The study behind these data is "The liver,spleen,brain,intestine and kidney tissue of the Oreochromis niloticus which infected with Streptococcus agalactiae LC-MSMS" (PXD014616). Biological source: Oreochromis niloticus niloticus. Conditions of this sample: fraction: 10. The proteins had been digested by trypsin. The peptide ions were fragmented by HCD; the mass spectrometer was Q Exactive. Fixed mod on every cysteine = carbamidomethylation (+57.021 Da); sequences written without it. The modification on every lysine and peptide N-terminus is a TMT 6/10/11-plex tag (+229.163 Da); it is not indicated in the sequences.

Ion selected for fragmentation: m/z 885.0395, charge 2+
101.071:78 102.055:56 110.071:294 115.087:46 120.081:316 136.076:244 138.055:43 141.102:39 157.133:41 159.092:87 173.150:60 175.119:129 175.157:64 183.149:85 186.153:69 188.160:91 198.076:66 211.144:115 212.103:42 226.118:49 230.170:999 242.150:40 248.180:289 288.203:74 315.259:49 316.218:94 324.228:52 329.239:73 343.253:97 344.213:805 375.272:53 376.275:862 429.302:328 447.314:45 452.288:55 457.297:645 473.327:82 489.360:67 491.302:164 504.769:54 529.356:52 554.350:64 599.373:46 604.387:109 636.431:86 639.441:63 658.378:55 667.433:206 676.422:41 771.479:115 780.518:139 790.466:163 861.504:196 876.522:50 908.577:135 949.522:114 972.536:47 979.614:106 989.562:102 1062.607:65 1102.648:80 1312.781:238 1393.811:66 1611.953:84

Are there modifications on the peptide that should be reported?
None.

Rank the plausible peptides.
NLPLLQAWLDK
Estimated confidence: very strong, 99%

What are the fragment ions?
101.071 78 imm Q
102.055 56 unknown
110.071 294 unknown
115.087 46 unknown
120.081 316 unknown
136.076 244 unknown
138.055 43 unknown
141.102 39 unknown
157.133 41 unknown
159.092 87 imm W
173.150 60 unknown
175.119 129 unknown
175.157 64 unknown
183.149 85 int(LP-CO)
186.153 69 unknown
188.160 91 unknown
198.076 66 unknown
211.144 115 int(LP)
212.103 42 unknown
226.118 49 unknown
230.170 999 cleaved tag
242.150 40 int(LQ)
248.180 289 unknown
288.203 74 unknown
315.259 49 unknown
316.218 94 a1
324.228 52 int(LPL)
329.239 73 unknown
343.253 97 unknown
344.213 805 b1
375.272 53 unknown
376.275 862 y1
429.302 328 a2
447.314 45 unknown
452.288 55 int(PLLQ)
457.297 645 b2
473.327 82 unknown
489.360 67 unknown
491.302 164 y2
504.769 54 unknown
529.356 52 unknown
554.350 64 b3
599.373 46 unknown
604.387 109 y3
636.431 86 unknown
639.441 63 a4
658.378 55 unknown
667.433 206 b4
676.422 41 unknown
771.479 115 unknown
780.518 139 b5
790.466 163 y4
861.504 196 y5
876.522 50 parent-NH3++
908.577 135 b6
949.522 114 unknown
972.536 47 y6-NH3
979.614 106 b7
989.562 102 y6
1062.607 65 unknown
1102.648 80 y7
1312.781 238 y9
1393.811 66 b10
1611.953 84 unknown
Likely interfering peptide: VTVFTGDILNSTTLNNVFIK (3+), giving y2 = 489.36 | b3 = 529.36 | y3 = 636.43 | b4 = 676.42 | b7 = 949.52 | b8 = 1062.61